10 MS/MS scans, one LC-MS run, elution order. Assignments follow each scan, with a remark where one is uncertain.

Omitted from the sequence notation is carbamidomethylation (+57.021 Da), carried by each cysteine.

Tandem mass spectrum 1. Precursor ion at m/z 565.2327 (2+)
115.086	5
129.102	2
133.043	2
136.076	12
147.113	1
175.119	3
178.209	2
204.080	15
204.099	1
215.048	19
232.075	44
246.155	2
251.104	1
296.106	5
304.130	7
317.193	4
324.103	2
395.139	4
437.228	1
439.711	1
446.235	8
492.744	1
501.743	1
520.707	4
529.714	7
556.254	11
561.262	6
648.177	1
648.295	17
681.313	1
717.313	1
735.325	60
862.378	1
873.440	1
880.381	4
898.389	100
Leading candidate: ACYSSDEAAR 0.99
Calculated mass: 1128.4506 Da
Ions assigned:
115.086	5	unassigned
129.102	2	unassigned
133.043	2	imm. C(cam)
136.076	12	imm. Y
147.113	1	unassigned
175.119	3	y1
178.209	2	unassigned
204.080	15	a2
204.099	1	unassigned
215.048	19	unassigned
232.075	44	b2
246.155	2	y2
251.104	1	internal-YS
296.106	5	internal-CY-CO
304.130	7	unassigned
317.193	4	y3
324.103	2	internal-CY
395.139	4	b3
437.228	1	unassigned
439.711	1	unassigned
446.235	8	y4
492.744	1	unassigned
501.743	1	unassigned
520.707	4	y9-H2O++
529.714	7	y9++
556.254	11	unassigned
561.262	6	y5
648.177	1	unassigned
648.295	17	y6
681.313	1	unassigned
717.313	1	y7-H2O
735.325	60	y7
862.378	1	unassigned
873.440	1	unassigned
880.381	4	y8-H2O
898.389	100	y8

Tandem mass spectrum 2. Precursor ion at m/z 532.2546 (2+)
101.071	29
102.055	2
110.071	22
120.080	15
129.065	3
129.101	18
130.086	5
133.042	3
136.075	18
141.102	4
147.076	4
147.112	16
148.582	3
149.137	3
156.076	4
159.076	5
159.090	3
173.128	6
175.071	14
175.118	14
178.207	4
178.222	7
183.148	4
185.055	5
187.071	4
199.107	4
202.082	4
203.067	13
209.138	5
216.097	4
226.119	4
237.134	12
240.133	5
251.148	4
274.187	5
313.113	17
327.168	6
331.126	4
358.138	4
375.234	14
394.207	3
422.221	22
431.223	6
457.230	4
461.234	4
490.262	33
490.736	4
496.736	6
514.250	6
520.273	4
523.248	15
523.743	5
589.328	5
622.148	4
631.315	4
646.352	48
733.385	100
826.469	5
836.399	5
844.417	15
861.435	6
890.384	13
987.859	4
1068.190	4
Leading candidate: DSQSGVDSLR 0.99
Calculated mass: 1062.4942 Da
Ions assigned:
101.071	29	imm. Q
102.055	2	unassigned
110.071	22	unassigned
120.080	15	unassigned
129.065	3	unassigned
129.101	18	unassigned
130.086	5	unassigned
133.042	3	unassigned
136.075	18	unassigned
141.102	4	unassigned
147.076	4	unassigned
147.112	16	unassigned
148.582	3	unassigned
149.137	3	unassigned
156.076	4	unassigned
159.076	5	unassigned
159.090	3	unassigned
173.128	6	unassigned
175.071	14	a2
175.118	14	y1
178.207	4	unassigned
178.222	7	unassigned
183.148	4	unassigned
185.055	5	b2-H2O
187.071	4	unassigned
199.107	4	unassigned
202.082	4	unassigned
203.067	13	b2
209.138	5	unassigned
216.097	4	internal-SQ
226.119	4	unassigned
237.134	12	unassigned
240.133	5	unassigned
251.148	4	unassigned
274.187	5	unassigned
313.113	17	b3-H2O
327.168	6	unassigned
331.126	4	b3
358.138	4	unassigned
375.234	14	y3
394.207	3	unassigned
422.221	22	y8-H2O++
431.223	6	y8++
457.230	4	unassigned
461.234	4	unassigned
490.262	33	y4
490.736	4	unassigned
496.736	6	unassigned
514.250	6	unassigned
520.273	4	unassigned
523.248	15	prec-H2O++
523.743	5	prec-NH3++
589.328	5	y5
622.148	4	unassigned
631.315	4	unassigned
646.352	48	y6
733.385	100	y7
826.469	5	unassigned
836.399	5	unassigned
844.417	15	y8-NH3
861.435	6	y8
890.384	13	unassigned
987.859	4	unassigned
1068.190	4	unassigned

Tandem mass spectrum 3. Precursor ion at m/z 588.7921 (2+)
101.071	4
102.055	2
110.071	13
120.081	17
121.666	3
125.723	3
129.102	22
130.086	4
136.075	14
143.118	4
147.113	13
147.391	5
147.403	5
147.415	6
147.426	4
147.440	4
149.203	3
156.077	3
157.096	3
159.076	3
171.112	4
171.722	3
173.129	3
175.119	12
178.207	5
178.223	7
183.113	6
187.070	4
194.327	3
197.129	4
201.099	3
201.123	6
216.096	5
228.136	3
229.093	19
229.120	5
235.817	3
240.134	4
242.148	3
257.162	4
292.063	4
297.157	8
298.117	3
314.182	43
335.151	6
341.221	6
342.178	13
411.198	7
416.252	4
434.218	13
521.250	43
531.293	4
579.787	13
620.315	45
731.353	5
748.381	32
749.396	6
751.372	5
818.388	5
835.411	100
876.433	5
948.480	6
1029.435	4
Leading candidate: GGGGLSQVSVCR 0.99
Calculated mass: 1175.5717 Da
Ions assigned:
101.071	4	imm. Q
102.055	2	unassigned
110.071	13	unassigned
120.081	17	unassigned
121.666	3	unassigned
125.723	3	unassigned
129.102	22	unassigned
130.086	4	unassigned
136.075	14	unassigned
143.118	4	internal-GL-CO
147.113	13	unassigned
147.391	5	unassigned
147.403	5	unassigned
147.415	6	unassigned
147.426	4	unassigned
147.440	4	unassigned
149.203	3	unassigned
156.077	3	unassigned
157.096	3	unassigned
159.076	3	unassigned
171.112	4	internal-GL
171.722	3	unassigned
173.129	3	internal-LS-CO
175.119	12	y1
178.207	5	unassigned
178.223	7	unassigned
183.113	6	internal-LS-H2O
187.070	4	unassigned
194.327	3	unassigned
197.129	4	unassigned
201.099	3	a4
201.123	6	internal-LS
216.096	5	internal-SQ
228.136	3	internal-QV
229.093	19	b4
229.120	5	unassigned
235.817	3	unassigned
240.134	4	unassigned
242.148	3	unassigned
257.162	4	unassigned
292.063	4	unassigned
297.157	8	unassigned
298.117	3	unassigned
314.182	43	a5
335.151	6	y2
341.221	6	unassigned
342.178	13	b5
411.198	7	b6-H2O
416.252	4	unassigned
434.218	13	y3
521.250	43	y4
531.293	4	unassigned
579.787	13	prec-H2O++
620.315	45	y5
731.353	5	y6-NH3
748.381	32	y6
749.396	6	y6 iso1
751.372	5	unassigned
818.388	5	y7-NH3
835.411	100	y7
876.433	5	unassigned
948.480	6	unassigned
1029.435	4	unassigned

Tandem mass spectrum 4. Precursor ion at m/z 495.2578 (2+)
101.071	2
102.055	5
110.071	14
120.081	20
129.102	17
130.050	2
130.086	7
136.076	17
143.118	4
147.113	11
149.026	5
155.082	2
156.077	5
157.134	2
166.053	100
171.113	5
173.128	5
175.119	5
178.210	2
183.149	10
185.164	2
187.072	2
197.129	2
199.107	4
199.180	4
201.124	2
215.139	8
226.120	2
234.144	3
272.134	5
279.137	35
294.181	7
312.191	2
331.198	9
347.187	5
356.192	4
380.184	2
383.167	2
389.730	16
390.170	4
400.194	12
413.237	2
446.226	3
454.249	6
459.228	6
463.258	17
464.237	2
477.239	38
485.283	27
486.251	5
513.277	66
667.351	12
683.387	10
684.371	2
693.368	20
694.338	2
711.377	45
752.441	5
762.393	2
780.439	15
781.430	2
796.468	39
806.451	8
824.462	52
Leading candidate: DRQLPTLM(ox) 0.99
Calculated mass: 988.5012 Da
Ions assigned:
101.071	2	imm. Q
102.055	5	y1-CH4SO
110.071	14	unassigned
120.081	20	unassigned
129.102	17	unassigned
130.050	2	unassigned
130.086	7	unassigned
136.076	17	unassigned
143.118	4	unassigned
147.113	11	unassigned
149.026	5	unassigned
155.082	2	unassigned
156.077	5	unassigned
157.134	2	unassigned
166.053	100	y1
171.113	5	internal-PT-CO
173.128	5	unassigned
175.119	5	unassigned
178.210	2	unassigned
183.149	10	unassigned
185.164	2	unassigned
187.072	2	unassigned
197.129	2	unassigned
199.107	4	internal-PT
199.180	4	unassigned
201.124	2	unassigned
215.139	8	y2-CH4SO
226.120	2	unassigned
234.144	3	unassigned
272.134	5	b2
279.137	35	y2
294.181	7	internal-LPT-H2O
312.191	2	internal-LPT
331.198	9	unassigned
347.187	5	b6-H2O++
356.192	4	b6++
380.184	2	y3
383.167	2	b3-NH3
389.730	16	unassigned
390.170	4	unassigned
400.194	12	b3
413.237	2	y4-CH4SO
446.226	3	unassigned
454.249	6	unassigned
459.228	6	y4-H2O
463.258	17	prec-CH4SO++
464.237	2	unassigned
477.239	38	y4
485.283	27	a4
486.251	5	prec-H2O++
513.277	66	b4
667.351	12	unassigned
683.387	10	a6
684.371	2	unassigned
693.368	20	b6-H2O
694.338	2	unassigned
711.377	45	b6
752.441	5	unassigned
762.393	2	unassigned
780.439	15	unassigned
781.430	2	unassigned
796.468	39	a7
806.451	8	b7-H2O
824.462	52	b7

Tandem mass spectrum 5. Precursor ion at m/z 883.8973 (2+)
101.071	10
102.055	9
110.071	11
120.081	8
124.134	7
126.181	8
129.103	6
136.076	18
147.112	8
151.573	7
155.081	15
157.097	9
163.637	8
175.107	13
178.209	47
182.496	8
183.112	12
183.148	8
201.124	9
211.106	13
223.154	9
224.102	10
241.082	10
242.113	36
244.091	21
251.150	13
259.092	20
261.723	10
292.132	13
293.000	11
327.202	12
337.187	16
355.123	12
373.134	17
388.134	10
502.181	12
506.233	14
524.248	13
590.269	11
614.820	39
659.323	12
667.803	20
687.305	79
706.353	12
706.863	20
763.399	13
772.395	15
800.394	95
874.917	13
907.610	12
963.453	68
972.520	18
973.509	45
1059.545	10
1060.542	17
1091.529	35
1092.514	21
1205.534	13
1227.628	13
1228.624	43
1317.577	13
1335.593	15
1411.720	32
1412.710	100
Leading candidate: HIDSAYLYQNEEEVG 0.99
Calculated mass: 1765.7795 Da
Ions assigned:
101.071	10	imm. Q
102.055	9	imm. E
110.071	11	imm. H
120.081	8	unassigned
124.134	7	unassigned
126.181	8	unassigned
129.103	6	unassigned
136.076	18	imm. Y
147.112	8	unassigned
151.573	7	unassigned
155.081	15	unassigned
157.097	9	y2-H2O
163.637	8	unassigned
175.107	13	y2
178.209	47	unassigned
182.496	8	unassigned
183.112	12	unassigned
183.148	8	unassigned
201.124	9	unassigned
211.106	13	unassigned
223.154	9	a2
224.102	10	unassigned
241.082	10	unassigned
242.113	36	unassigned
244.091	21	unassigned
251.150	13	b2
259.092	20	unassigned
261.723	10	unassigned
292.132	13	unassigned
293.000	11	unassigned
327.202	12	unassigned
337.187	16	unassigned
355.123	12	internal-NEE-H2O
373.134	17	internal-NEE
388.134	10	internal-EEE
502.181	12	internal-NEEE
506.233	14	b5-H2O
524.248	13	b5
590.269	11	unassigned
614.820	39	unassigned
659.323	12	a6
667.803	20	b11++
687.305	79	b6
706.353	12	unassigned
706.863	20	unassigned
763.399	13	unassigned
772.395	15	a7
800.394	95	b7
874.917	13	unassigned
907.610	12	unassigned
963.453	68	b8
972.520	18	unassigned
973.509	45	unassigned
1059.545	10	unassigned
1060.542	17	unassigned
1091.529	35	b9
1092.514	21	unassigned
1205.534	13	b10
1227.628	13	unassigned
1228.624	43	unassigned
1317.577	13	b11-NH3
1335.593	15	unassigned
1411.720	32	unassigned
1412.710	100	unassigned

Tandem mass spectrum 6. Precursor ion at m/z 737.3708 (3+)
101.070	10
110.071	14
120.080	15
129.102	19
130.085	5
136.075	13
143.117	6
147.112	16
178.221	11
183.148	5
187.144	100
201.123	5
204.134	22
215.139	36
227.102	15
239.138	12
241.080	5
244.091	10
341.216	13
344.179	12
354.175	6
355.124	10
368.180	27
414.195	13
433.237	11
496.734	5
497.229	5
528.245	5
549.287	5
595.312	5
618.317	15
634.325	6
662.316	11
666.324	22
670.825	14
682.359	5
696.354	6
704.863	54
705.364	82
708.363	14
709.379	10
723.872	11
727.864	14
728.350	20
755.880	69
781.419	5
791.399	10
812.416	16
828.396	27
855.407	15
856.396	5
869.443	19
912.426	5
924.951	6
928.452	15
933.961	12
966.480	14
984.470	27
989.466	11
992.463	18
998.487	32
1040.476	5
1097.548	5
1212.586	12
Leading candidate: EENLGITIQDIGVGKDFM(ox)SK 0.90
Calculated mass: 2209.0936 Da
Ions assigned:
101.070	10	imm. Q
110.071	14	unassigned
120.080	15	imm. F
129.102	19	y1-H2O
130.085	5	y1-NH3
136.075	13	unassigned
143.117	6	unassigned
147.112	16	y1
178.221	11	unassigned
183.148	5	unassigned
187.144	100	unassigned
201.123	5	unassigned
204.134	22	unassigned
215.139	36	unassigned
227.102	15	unassigned
239.138	12	unassigned
241.080	5	b2-H2O
244.091	10	unassigned
341.216	13	unassigned
344.179	12	unassigned
354.175	6	unassigned
355.124	10	b3-H2O
368.180	27	unassigned
414.195	13	unassigned
433.237	11	unassigned
496.734	5	unassigned
497.229	5	unassigned
528.245	5	y4
549.287	5	y10++
595.312	5	unassigned
618.317	15	unassigned
634.325	6	unassigned
662.316	11	y12-NH3++
666.324	22	unassigned
670.825	14	y12++
682.359	5	unassigned
696.354	6	unassigned
704.863	54	unassigned
705.364	82	unassigned
708.363	14	unassigned
709.379	10	unassigned
723.872	11	unassigned
727.864	14	unassigned
728.350	20	unassigned
755.880	69	unassigned
781.419	5	unassigned
791.399	10	unassigned
812.416	16	unassigned
828.396	27	y7
855.407	15	unassigned
856.396	5	unassigned
869.443	19	unassigned
912.426	5	unassigned
924.951	6	unassigned
928.452	15	unassigned
933.961	12	unassigned
966.480	14	y9-H2O
984.470	27	y9
989.466	11	unassigned
992.463	18	unassigned
998.487	32	b9
1040.476	5	unassigned
1097.548	5	y10
1212.586	12	y11

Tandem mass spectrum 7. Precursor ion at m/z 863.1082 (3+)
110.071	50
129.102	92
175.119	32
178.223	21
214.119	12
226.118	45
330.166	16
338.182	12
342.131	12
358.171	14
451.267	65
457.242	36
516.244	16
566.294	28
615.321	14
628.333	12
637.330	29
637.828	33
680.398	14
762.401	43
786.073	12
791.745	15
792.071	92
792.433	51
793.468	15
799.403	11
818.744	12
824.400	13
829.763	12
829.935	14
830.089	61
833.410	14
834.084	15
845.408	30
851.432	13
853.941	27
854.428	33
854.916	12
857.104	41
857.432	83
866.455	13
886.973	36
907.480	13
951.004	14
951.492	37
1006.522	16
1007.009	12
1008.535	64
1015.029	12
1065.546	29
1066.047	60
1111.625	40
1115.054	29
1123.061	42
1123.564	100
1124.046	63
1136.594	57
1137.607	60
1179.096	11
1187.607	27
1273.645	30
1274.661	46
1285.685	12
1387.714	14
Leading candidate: VNKDTQELNSALHQTDLIDIYR picked at isotope +1 0.50; VNKDTQELN(deam)SALHQTDLIDIYR 0.10; VNKDTQ(deam)ELNSALHQTDLIDIYR 0.10; VNKDTQELNSALHQ(deam)TDLIDIYR 0.10
Ions assigned (top candidate):
110.071	50	imm. H
129.102	92	unassigned
175.119	32	y1
178.223	21	unassigned
214.119	12	b2
226.118	45	unassigned
330.166	16	internal-TDL
338.182	12	y2
342.131	12	unassigned
358.171	14	internal-NKD
451.267	65	y3
457.242	36	b4
516.244	16	unassigned
566.294	28	y4
615.321	14	unassigned
628.333	12	y10-H2O++
637.330	29	y10++
637.828	33	y10++ iso1
680.398	14	unassigned
762.401	43	unassigned
786.073	12	unassigned
791.745	15	y20+++
792.071	92	y20+++ iso1
792.433	51	unassigned
793.468	15	unassigned
799.403	11	unassigned
818.744	12	unassigned
824.400	13	unassigned
829.763	12	y21+++
829.935	14	y14++
830.089	61	y21+++ iso1
833.410	14	unassigned
834.084	15	unassigned
845.408	30	unassigned
851.432	13	unassigned
853.941	27	unassigned
854.428	33	unassigned
854.916	12	unassigned
857.104	41	prec-NH3+++
857.432	83	prec-NH3+++ iso1
866.455	13	unassigned
886.973	36	unassigned
907.480	13	y7
951.004	14	y16++
951.492	37	y16++ iso1
1006.522	16	y17-NH3++
1007.009	12	y17-NH3++ iso1
1008.535	64	y8
1015.029	12	y17++
1065.546	29	y18++
1066.047	60	y18++ iso1
1111.625	40	unassigned
1115.054	29	unassigned
1123.061	42	y19++
1123.564	100	y19++ iso1
1124.046	63	unassigned
1136.594	57	y9
1137.607	60	y9 iso1
1179.096	11	unassigned
1187.607	27	unassigned
1273.645	30	y10
1274.661	46	y10 iso1
1285.685	12	unassigned
1387.714	14	unassigned

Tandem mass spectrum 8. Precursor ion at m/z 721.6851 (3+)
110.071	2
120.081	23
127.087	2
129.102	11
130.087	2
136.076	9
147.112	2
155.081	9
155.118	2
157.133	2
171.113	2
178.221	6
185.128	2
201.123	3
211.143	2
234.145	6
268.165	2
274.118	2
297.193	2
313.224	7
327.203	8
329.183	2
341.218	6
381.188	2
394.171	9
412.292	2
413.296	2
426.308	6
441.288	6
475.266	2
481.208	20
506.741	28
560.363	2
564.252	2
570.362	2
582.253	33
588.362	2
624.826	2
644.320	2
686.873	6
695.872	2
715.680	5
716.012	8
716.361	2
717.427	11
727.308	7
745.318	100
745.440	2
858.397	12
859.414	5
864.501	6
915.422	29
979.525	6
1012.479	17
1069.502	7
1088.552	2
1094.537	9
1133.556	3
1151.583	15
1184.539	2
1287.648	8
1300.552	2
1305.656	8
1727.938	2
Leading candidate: KLALGSFFDDGPGIYTSCSK 0.99
Calculated mass: 2162.0354 Da
Ions assigned:
110.071	2	unassigned
120.081	23	imm. F
127.087	2	internal-GP-CO
129.102	11	y1-H2O
130.087	2	y1-NH3
136.076	9	imm. Y
147.112	2	y1
155.081	9	internal-GP
155.118	2	unassigned
157.133	2	internal-LA-CO
171.113	2	internal-LG
178.221	6	unassigned
185.128	2	internal-LA
201.123	3	unassigned
211.143	2	unassigned
234.145	6	y2
268.165	2	internal-PGI
274.118	2	unassigned
297.193	2	unassigned
313.224	7	b3
327.203	8	unassigned
329.183	2	internal-ALGS
341.218	6	unassigned
381.188	2	unassigned
394.171	9	y3
412.292	2	unassigned
413.296	2	unassigned
426.308	6	b4
441.288	6	unassigned
475.266	2	unassigned
481.208	20	y4
506.741	28	y9++
560.363	2	unassigned
564.252	2	y5-H2O
570.362	2	b6
582.253	33	y5
588.362	2	unassigned
624.826	2	b12++
644.320	2	b13-H2O++
686.873	6	unassigned
695.872	2	unassigned
715.680	5	prec-H2O+++
716.012	8	prec-NH3+++
716.361	2	unassigned
717.427	11	b7
727.308	7	y6-H2O
745.318	100	y6
745.440	2	unassigned
858.397	12	y7
859.414	5	y7 iso1
864.501	6	b8
915.422	29	y8
979.525	6	b9
1012.479	17	y9
1069.502	7	y10
1088.552	2	unassigned
1094.537	9	b10
1133.556	3	b11-H2O
1151.583	15	b11
1184.539	2	y11
1287.648	8	b13-H2O
1300.552	2	unassigned
1305.656	8	b13
1727.938	2	unassigned

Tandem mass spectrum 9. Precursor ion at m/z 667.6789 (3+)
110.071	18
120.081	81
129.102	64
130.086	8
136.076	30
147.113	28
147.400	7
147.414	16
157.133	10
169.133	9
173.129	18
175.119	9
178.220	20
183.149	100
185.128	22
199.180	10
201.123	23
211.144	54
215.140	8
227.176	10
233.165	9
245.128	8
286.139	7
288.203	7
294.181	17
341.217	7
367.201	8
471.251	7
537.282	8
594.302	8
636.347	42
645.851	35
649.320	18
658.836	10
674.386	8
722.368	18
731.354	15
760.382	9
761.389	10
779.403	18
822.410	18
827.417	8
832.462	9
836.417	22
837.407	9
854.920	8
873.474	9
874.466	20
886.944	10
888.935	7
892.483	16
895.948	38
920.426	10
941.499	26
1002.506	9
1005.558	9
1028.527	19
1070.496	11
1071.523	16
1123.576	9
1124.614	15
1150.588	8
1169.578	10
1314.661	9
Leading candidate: PIFSLEGTQSPLHWNFK 0.99
Calculated mass: 2000.0156 Da
Ions assigned:
110.071	18	imm. H
120.081	81	imm. F
129.102	64	y1-H2O
130.086	8	y1-NH3
136.076	30	unassigned
147.113	28	y1
147.400	7	unassigned
147.414	16	unassigned
157.133	10	unassigned
169.133	9	unassigned
173.129	18	internal-SL-CO
175.119	9	unassigned
178.220	20	unassigned
183.149	100	a2
185.128	22	unassigned
199.180	10	unassigned
201.123	23	internal-SL
211.144	54	b2
215.140	8	unassigned
227.176	10	unassigned
233.165	9	unassigned
245.128	8	unassigned
286.139	7	unassigned
288.203	7	unassigned
294.181	17	y2
341.217	7	unassigned
367.201	8	unassigned
471.251	7	y7++
537.282	8	unassigned
594.302	8	y4
636.347	42	unassigned
645.851	35	unassigned
649.320	18	y11-NH3++
658.836	10	unassigned
674.386	8	unassigned
722.368	18	unassigned
731.354	15	y5
760.382	9	unassigned
761.389	10	unassigned
779.403	18	unassigned
822.410	18	y14++
827.417	8	unassigned
832.462	9	unassigned
836.417	22	unassigned
837.407	9	unassigned
854.920	8	unassigned
873.474	9	unassigned
874.466	20	unassigned
886.944	10	y15-H2O++
888.935	7	unassigned
892.483	16	unassigned
895.948	38	y15++
920.426	10	unassigned
941.499	26	y7
1002.506	9	unassigned
1005.558	9	unassigned
1028.527	19	y8
1070.496	11	unassigned
1071.523	16	unassigned
1123.576	9	unassigned
1124.614	15	unassigned
1150.588	8	unassigned
1169.578	10	unassigned
1314.661	9	y11

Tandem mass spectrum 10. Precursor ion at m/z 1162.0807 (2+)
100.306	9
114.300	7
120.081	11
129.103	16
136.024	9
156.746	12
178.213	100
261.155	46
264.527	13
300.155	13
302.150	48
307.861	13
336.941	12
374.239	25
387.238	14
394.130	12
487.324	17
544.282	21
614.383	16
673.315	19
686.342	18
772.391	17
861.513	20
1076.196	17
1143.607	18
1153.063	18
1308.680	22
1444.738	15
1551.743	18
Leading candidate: PFGLEEVNESSCLSSSLLINK 0.90
Calculated mass: 2322.1413 Da
Ions assigned:
100.306	9	unassigned
114.300	7	unassigned
120.081	11	imm. F
129.103	16	y1-H2O
136.024	9	unassigned
156.746	12	unassigned
178.213	100	unassigned
261.155	46	y2
264.527	13	unassigned
300.155	13	internal-GLE
302.150	48	b3
307.861	13	unassigned
336.941	12	unassigned
374.239	25	y3
387.238	14	unassigned
394.130	12	unassigned
487.324	17	y4
544.282	21	b5
614.383	16	unassigned
673.315	19	b6
686.342	18	unassigned
772.391	17	b7
861.513	20	y8
1076.196	17	unassigned
1143.607	18	unassigned
1153.063	18	prec-H2O++
1308.680	22	y12
1444.738	15	unassigned
1551.743	18	y14

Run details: Sample details: run type: standard; material: synthetic tryptic peptide pool. Fragmentation by HCD; spectra measured on Orbitrap Fusion ETD. Origin: chemical peptide synthesis.